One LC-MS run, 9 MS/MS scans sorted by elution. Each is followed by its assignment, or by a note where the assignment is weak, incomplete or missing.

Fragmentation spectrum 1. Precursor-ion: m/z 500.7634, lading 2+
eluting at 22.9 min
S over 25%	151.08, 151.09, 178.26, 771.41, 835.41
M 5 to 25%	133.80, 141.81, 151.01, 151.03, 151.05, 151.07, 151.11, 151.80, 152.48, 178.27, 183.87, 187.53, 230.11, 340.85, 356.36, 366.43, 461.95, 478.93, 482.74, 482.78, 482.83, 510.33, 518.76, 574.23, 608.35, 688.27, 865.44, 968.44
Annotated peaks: no ion series assigned
Call: unidentified

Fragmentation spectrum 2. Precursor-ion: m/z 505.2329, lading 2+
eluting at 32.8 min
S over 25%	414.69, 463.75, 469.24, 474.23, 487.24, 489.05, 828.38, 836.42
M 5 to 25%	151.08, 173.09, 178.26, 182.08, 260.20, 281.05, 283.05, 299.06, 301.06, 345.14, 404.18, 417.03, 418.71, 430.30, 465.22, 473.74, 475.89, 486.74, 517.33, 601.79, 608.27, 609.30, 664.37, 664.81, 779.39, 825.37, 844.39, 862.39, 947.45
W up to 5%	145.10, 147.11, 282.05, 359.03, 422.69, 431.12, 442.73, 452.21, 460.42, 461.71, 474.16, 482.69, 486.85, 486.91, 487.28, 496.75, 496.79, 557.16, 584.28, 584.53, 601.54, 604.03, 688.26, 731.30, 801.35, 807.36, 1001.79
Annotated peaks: no ion series assigned
Call: unidentified
A peptide near this m/z would explain some peaks: ATGDM(ox)SGLLK/2 at m/z 504.76, with y_1 147.11, b_2 173.09, y_2 260.20, b_4 345.14, y_4 430.30, y_5 517.33, y_6 664.37, y_7 779.39, y_8 836.42, b_9 862.39

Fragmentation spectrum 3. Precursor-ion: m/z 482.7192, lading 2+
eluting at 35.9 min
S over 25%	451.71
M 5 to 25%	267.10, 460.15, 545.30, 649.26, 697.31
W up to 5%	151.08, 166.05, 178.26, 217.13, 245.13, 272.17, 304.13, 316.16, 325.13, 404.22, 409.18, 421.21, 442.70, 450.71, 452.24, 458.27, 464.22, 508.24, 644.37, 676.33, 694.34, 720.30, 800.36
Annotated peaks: no ion series assigned
Call: unidentified
A peptide near this m/z would explain some peaks: GTYVSSVPR/2 at m/z 483.26, with y_2 272.17, b_4 421.21, y_4 458.27, b_5 508.24, y_5 545.30, y_6 644.37, b_7 694.34

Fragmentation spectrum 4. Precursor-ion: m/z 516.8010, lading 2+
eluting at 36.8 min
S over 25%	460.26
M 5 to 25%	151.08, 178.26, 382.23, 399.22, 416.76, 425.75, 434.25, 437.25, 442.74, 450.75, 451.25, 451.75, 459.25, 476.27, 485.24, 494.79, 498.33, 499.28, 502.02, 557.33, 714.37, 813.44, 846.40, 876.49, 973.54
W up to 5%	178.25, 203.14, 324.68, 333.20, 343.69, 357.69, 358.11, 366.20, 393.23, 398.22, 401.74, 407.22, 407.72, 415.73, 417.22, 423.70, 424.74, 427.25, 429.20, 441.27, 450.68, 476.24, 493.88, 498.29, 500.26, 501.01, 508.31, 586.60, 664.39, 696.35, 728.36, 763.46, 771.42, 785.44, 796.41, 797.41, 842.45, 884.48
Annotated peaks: no ion series assigned
Call: no confident match

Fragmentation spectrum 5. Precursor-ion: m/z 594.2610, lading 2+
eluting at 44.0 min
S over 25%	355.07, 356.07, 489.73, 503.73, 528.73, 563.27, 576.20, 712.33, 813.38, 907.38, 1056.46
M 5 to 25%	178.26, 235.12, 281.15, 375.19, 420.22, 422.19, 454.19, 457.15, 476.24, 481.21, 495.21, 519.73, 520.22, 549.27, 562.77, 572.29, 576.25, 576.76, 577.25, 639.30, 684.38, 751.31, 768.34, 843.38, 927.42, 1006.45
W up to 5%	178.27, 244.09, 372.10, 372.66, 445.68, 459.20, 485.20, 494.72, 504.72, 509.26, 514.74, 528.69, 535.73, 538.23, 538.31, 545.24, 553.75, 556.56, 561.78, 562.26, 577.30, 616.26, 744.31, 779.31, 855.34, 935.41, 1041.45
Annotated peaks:
b_4++: 235.12
y_2: 281.15
b_7-NH3++: 445.68
b_7++: 454.19
b_8-H2O++: 494.72
b_8-NH3++: 495.21
b_8++: 503.73
int(M(ox)YQV): 538.23
parent-CH4SO++: 562.26
b_5: 616.26
int(PAHM(ox)YQ): 744.31
b_6: 779.31
b_7-CH4SO: 843.38
b_7: 907.38
y_7: 927.42
b_8: 1006.45
Call: YPAHM(ox)YQVY
Est. probability: 0.55
Likely co-fragmented peptide: KYQEYTNEL/2 at m/z 594.28, with y_3 375.19, b_3 420.22, y_4 476.24, b_4 549.27, y_5 639.30, b_5 712.33, y_6 768.34, b_6 813.38, b_8 1056.46

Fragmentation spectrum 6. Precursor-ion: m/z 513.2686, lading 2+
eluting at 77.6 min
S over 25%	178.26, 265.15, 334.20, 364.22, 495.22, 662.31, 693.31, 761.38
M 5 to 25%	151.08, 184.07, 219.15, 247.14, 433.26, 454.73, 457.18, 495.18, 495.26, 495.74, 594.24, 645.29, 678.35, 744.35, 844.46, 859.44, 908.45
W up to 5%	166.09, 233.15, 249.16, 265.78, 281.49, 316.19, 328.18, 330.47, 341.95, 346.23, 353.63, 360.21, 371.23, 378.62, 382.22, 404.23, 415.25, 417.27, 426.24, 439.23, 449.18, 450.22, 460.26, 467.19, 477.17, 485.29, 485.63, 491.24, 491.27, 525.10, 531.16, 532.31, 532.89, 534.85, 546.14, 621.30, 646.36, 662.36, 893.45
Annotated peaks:
y_2-H2O: 247.14
a_2: 249.16
y_2: 265.15
y_3: 364.22
b_6-NH3: 645.29
b_6: 662.31
b_7-NH3: 744.35
b_7: 761.38
y_8-H2O: 844.46
b_8: 908.45
Call: YLDNGVVFV
Est. probability: 0.75

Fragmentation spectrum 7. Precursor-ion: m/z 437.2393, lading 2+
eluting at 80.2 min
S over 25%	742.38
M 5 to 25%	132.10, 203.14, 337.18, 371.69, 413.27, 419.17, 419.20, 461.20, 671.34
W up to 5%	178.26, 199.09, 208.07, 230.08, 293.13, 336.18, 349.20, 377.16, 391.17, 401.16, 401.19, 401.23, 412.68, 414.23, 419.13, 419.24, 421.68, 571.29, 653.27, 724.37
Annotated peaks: no ion series assigned
Call: unknown

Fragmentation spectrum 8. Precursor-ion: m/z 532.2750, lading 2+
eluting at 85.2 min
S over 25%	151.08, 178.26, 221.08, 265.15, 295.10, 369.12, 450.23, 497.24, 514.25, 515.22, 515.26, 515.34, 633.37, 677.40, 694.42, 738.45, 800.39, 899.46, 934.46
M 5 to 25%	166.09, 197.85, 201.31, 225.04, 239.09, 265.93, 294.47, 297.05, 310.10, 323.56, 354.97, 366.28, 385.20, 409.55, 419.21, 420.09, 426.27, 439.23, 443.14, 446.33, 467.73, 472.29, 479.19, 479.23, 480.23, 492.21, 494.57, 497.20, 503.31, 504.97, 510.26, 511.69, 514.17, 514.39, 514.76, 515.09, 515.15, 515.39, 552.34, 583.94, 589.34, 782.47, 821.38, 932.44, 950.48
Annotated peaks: no ion series assigned
Call: no peptide assigned

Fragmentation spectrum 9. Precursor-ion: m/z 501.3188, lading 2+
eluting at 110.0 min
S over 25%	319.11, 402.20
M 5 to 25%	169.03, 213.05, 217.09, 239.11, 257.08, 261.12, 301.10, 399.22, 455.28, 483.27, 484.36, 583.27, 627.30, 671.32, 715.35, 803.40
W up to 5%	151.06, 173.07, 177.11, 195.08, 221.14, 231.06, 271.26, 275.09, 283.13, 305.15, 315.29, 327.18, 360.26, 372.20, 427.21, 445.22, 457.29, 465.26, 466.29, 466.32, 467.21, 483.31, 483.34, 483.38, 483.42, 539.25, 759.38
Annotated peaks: no ion series assigned
Call: none found

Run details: The sample analysed here came from Homo sapiens. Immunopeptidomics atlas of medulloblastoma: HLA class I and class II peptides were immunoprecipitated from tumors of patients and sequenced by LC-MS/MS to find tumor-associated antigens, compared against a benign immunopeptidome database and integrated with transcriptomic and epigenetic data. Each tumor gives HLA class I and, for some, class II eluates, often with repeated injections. Sample details: material: brain tumor tissue; clinical group: medulloblastoma; extract: HLA class I immunoprecipitation (W6/32). Measurement was carried out with no protease digestion. These are CID spectra acquired on Orbitrap Fusion Lumos.